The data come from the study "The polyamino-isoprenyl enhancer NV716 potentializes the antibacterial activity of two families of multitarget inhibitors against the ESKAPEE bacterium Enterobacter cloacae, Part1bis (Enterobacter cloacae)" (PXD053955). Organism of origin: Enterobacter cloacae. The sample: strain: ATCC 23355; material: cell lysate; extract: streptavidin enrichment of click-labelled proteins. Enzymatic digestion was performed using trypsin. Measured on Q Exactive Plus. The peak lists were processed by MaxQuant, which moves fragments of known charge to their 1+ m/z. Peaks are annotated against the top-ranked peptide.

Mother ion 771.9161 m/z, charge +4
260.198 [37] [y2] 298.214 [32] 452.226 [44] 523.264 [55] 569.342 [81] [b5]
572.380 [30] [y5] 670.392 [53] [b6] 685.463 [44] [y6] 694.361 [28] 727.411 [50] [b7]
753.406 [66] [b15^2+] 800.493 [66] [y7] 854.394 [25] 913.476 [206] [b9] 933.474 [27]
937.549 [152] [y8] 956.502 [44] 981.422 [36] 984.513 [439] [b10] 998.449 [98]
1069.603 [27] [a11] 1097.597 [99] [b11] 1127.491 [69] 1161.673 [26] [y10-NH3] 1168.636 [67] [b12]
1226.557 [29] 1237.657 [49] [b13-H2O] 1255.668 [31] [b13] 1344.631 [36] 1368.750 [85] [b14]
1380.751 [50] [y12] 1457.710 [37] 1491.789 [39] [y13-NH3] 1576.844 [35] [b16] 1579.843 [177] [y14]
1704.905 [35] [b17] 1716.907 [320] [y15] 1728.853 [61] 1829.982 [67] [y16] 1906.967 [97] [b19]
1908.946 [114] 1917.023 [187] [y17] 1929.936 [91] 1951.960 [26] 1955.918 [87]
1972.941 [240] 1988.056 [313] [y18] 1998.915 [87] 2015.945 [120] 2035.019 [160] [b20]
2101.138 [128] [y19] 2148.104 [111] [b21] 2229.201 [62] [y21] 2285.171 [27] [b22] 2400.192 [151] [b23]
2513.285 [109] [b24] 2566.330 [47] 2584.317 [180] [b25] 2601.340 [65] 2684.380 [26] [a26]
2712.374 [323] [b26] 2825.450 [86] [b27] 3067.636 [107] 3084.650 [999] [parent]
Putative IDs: {"RIEAVTGEGAIASLHAQSDQLHDIAQLLK": "99%"}
Modifications: none
Formula: C133H222N40O44
Precursor mass error: -0.3 ppm
Matched intensity: 77%
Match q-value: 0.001
Source protein: Alanine--tRNA ligase (alaS, A0A7H8UDQ4)
Position in protein: 694-722
Measured neutral mass: 3083.635 Da
Order not shown by the fragments: R1-V5, S18-D19, L28-K29